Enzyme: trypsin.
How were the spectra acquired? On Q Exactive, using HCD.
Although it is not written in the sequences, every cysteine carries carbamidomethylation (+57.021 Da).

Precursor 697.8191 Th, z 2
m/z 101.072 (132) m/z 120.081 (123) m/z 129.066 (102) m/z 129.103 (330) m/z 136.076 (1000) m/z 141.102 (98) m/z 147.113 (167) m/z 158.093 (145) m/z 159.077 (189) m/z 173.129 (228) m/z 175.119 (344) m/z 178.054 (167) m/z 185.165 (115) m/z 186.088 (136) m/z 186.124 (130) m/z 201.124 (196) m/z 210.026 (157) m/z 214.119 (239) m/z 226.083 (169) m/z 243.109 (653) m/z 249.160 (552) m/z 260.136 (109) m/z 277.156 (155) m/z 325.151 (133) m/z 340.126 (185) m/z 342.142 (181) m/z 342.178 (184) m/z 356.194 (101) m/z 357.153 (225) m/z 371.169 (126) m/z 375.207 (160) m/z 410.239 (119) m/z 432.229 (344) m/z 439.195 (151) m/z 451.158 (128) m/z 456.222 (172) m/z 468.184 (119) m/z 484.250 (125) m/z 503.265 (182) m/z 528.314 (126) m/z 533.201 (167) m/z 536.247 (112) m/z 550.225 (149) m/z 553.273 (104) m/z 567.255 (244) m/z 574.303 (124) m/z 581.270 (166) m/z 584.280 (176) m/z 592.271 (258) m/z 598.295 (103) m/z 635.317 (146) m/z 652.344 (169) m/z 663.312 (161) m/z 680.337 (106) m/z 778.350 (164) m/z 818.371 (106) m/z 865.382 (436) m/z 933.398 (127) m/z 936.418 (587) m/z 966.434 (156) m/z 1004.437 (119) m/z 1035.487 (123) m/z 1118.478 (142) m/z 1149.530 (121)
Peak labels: 175.119 is y1 | 592.271 is y5 | 778.350 is y6 | 865.382 is y7 | 936.418 is y8 | 1035.487 is y9 | 1149.530 is y11 | 159.077 is b2 | 158.093 is y1-NH3 | 342.142 is b5-H2O | 214.119 is int(GGV)
First choice: TGSGGVASWSESNR
Certainty: 99%
Mods: none
Elemental formula: C56H87N19O23
Monoisotopic mass: 1393.6222 Da
Explained intensity: 22%
Bonds covered: 8 of 13
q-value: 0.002
Residues the ladder does not order: T1-G2, S10-N13